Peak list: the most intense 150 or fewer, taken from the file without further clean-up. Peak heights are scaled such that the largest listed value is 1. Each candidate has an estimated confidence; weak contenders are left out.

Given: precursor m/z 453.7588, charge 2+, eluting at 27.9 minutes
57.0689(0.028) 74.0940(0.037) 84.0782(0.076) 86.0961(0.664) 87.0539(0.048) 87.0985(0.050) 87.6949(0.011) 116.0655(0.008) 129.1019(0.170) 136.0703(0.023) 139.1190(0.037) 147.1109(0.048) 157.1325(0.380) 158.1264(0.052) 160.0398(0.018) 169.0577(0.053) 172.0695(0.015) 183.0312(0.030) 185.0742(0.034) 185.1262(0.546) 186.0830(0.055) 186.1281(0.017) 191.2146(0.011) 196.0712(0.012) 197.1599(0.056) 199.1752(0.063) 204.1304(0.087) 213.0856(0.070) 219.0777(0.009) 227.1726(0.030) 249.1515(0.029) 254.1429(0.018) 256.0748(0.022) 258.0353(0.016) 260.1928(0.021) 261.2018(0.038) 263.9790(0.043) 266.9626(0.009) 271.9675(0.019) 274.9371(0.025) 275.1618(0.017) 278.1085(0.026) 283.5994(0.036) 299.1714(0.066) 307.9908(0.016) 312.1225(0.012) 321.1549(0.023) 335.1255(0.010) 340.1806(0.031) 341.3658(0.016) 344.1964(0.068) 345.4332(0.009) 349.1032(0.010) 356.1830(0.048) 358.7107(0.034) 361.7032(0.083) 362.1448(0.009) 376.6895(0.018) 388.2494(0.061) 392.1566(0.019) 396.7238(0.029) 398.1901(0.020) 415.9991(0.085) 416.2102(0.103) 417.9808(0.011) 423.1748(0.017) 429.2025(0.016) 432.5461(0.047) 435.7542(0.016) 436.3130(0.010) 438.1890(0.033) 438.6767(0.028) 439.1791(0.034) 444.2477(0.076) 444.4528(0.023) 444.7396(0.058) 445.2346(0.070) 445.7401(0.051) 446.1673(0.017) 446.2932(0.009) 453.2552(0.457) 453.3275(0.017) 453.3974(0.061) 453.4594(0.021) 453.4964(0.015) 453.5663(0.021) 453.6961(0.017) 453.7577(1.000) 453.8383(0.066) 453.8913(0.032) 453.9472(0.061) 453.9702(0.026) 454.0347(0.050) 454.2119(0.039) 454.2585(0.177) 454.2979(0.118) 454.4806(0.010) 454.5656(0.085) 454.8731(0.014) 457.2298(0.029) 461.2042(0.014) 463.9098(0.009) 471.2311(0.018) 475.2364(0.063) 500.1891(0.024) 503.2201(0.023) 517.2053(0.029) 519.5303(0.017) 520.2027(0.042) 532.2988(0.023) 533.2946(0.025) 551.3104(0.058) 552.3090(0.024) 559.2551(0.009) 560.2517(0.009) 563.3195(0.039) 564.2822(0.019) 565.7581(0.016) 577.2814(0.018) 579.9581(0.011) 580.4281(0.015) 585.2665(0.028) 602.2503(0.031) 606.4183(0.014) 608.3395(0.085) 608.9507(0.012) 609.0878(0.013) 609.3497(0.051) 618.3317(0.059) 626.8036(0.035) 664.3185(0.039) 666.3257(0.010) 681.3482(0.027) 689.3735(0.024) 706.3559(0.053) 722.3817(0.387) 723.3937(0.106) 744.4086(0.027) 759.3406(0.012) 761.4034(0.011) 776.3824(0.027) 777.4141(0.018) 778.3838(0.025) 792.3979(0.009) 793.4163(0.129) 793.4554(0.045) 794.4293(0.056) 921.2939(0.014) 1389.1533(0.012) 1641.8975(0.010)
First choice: LANGYGALK
Confidence in the match: 99%
Modified residues: none | Calculated mass: 905.4971 Da | Mass error: +6.6 ppm | Bonds covered: 7 of 8 | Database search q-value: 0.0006
Matched peaks: 86.0961 is imm. L/I | 87.0539 is imm. N | 87.0985 is imm. L/I 13C | 129.1019 is y1-H2O | 147.1109 is y1 | 157.1325 is a2 | 172.0695 is int(NG) | 185.1262 is b2 | 186.0830 is int(AN) | 186.1281 is b2 13C | 260.1928 is y2 | 278.1085 is int(GYG) | 299.1714 is b3 | 356.1830 is b4 | 388.2494 is y4 | 444.7396 is prec-H2O++ | 445.2346 is prec-NH3++ | 445.7401 is prec-NH3++ 13C | 551.3104 is y5 | 552.3090 is y5 13C | 559.2551 is b6-NH3 | 608.3395 is y6 | 722.3817 is y7 | 776.3824 is y8-NH3 | 793.4163 is y8

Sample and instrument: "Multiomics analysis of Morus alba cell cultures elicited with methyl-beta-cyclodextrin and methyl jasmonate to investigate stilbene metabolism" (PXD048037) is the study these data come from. Material from Morus alba was analysed. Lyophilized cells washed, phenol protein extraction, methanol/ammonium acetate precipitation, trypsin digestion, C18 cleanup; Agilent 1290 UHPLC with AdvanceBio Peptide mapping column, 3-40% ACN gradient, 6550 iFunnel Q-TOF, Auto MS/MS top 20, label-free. The sample: material: suspension culture cells; extract: total protein, phenol extraction, tryptic digest; treatment: control (unelicited); time: 24 h. enzyme=trypsin. The spectra come from 6550 iFunnel Q-TOF LC/MS, and fragmentation was by CID.